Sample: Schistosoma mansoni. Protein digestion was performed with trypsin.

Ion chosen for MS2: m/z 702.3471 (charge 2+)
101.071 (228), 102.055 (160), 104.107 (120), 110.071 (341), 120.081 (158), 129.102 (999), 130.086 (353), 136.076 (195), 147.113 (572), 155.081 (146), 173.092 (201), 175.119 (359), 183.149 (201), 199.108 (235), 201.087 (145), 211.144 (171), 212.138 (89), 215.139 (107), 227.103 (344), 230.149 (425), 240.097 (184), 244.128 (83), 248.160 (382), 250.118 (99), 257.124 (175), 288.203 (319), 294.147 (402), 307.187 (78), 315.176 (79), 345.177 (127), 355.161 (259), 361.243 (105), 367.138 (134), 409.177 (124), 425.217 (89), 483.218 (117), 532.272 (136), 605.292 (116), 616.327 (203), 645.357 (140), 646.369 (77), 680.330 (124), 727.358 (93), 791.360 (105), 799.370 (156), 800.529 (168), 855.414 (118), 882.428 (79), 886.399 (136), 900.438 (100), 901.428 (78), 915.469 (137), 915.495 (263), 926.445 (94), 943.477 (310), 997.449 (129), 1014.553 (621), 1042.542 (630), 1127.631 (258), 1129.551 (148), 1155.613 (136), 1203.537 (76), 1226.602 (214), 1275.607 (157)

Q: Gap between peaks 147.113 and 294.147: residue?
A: The peaks are 147.034 apart, matching methionine (M) with oxidation with residue mass 147.035.

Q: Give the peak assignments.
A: 147.113 = y1 +K, 294.147 = y2 +M[Oxidation], 409.177 = y3 +D, 680.330 = y6 +GTL, 211.144 = b2 +LP, 882.428 = b8, 129.102 = y1-H2O, 130.086 = y1-NH3, 230.149 = y2-CH4SO, 345.177 = y3-CH4SO, 605.292 = y5-H2O, 616.327 = y6-CH4SO, 791.360 = y7-NH3, 1129.551 = y10-CH4SO, 1226.602 = y11-CH4SO, 183.149 = a2, 101.071 = imm Q, 102.055 = imm E

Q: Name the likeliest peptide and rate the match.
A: LPEQQQGTLDM[Oxidation]K (0.99)